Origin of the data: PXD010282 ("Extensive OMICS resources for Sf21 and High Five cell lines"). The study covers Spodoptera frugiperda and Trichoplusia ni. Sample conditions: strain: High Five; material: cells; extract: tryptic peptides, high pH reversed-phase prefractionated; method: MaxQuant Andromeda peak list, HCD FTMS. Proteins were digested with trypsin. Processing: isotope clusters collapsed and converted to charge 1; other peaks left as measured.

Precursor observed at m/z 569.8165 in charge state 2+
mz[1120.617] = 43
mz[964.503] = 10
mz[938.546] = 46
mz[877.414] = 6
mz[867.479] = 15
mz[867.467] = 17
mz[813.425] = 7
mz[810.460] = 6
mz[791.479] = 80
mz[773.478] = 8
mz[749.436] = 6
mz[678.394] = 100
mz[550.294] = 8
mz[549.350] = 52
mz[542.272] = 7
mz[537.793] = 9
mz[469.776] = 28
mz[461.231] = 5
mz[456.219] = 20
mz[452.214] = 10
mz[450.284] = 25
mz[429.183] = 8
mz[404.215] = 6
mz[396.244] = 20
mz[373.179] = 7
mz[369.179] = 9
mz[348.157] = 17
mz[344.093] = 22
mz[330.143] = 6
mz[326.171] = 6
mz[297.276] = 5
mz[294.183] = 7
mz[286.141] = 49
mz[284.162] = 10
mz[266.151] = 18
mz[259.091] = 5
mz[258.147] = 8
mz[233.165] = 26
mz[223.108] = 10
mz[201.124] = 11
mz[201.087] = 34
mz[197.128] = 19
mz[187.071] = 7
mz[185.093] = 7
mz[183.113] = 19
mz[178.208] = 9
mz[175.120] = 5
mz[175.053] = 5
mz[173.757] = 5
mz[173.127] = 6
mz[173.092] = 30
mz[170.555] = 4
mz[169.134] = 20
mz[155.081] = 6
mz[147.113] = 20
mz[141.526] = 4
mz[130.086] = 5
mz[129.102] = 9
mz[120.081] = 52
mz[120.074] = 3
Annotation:
ion	m/z
y1	147.113
y3	450.284
y4	549.350
y5	678.394
y6	791.479
y6(2+)	396.244
y7	938.546
y7(2+)	469.776
b2	201.087
b3	348.157
y1-18	129.102
y1-17	130.086
b3-18	330.143
a2	173.092
immonium F	120.081
Shortlist: {"EAFLEVFRK": "99%"}
Mods: none
Precursor error: +0.2 ppm
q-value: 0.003
Precursor neutral mass: 1137.618 Da
Residues the ladder does not order: E1-A2, F7-R8